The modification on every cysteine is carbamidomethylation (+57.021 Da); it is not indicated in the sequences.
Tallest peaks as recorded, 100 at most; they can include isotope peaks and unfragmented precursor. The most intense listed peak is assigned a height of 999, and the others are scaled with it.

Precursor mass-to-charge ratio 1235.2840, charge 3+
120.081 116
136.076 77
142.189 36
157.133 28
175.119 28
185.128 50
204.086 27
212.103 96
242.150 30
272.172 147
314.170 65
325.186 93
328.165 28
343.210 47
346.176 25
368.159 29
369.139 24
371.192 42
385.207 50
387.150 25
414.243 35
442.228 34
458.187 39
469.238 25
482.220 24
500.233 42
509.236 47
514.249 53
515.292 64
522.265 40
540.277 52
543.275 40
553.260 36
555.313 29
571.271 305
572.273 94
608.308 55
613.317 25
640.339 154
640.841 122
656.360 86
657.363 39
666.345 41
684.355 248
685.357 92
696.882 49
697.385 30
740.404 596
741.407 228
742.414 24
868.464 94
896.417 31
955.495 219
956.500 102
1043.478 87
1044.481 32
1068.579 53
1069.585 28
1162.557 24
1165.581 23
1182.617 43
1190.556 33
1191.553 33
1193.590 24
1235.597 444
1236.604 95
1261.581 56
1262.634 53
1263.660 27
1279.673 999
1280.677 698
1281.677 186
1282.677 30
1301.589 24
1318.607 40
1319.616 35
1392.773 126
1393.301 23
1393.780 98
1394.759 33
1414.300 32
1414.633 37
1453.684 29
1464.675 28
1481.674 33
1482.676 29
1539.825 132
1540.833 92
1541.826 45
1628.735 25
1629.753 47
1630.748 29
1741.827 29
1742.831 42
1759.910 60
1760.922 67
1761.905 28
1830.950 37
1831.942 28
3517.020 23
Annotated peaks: 175.119 y1, 272.172 y2, 343.210 y3, 414.243 y4, 515.292 y5, 740.404 y8, 868.464 y9, 955.495 y10, 1068.579 y11, 1182.617 y12, 1279.673 y13, 640.339 y13(2+), 696.882 y14(2+), 1539.825 y15, 1759.910 y17, 1830.950 y18, 185.128 b2, 314.170 b3, 385.207 b4, 514.249 b5, 571.271 b6, 684.355 b7, 553.260 b6-H2O, 666.345 b7-H2O, 157.133 a2, 543.275 a6, 656.360 a7, 212.103 internal PN, 325.186 internal LPN, 328.165 internal PFT-H2O, 346.176 internal PFT, 368.159 internal GYF, 371.192 internal AEGI, 387.150 internal EAEG, 469.238 internal PGATAA, 509.236 internal PFTY, 540.277 internal PNLSQ, 608.308 internal PFTYV, 120.081 imm. F, 136.076 imm. Y, 572.273 b6 13C, 640.841 y13(2+) 13C, 657.363 a7 13C, 685.357 b7 13C, 697.385 y14(2+) 13C, 741.407 y8 13C, 742.414 y8 13C2, 956.500 y10 13C, 1069.585 y11 13C, 1280.677 y13 13C, 1281.677 y13 13C2, 1282.677 y13 13C3, 1540.833 y15 13C, 1541.826 y15 13C2, 1760.922 y17 13C, 1831.942 y18 13C
Hits:
1. AIEAEGIPFTYVSSNFFAGYFLPNLSQPGATAAPR [99%]
Modifications: none | Elemental formula: C173H251N41O50 | Monoisotopic mass: 3702.8358 Da | Mass error: -1.5 ppm | Explained intensity: 75% | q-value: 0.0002 | Precursor neutral mass: 3702.830 Da

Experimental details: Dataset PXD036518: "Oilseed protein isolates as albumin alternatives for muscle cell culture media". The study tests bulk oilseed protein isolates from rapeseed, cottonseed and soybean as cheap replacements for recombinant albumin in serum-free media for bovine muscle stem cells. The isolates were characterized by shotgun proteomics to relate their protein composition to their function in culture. Sample conditions: organism: Glycine max; material: soybean protein isolate; extract: alkaline extraction, acid precipitation, soluble at pH 7.2, ultrafiltration 3 kDa. For digestion, trypsin was used. For these measurements the instrument was Orbitrap Exploris 480 and fragmentation was done by HCD.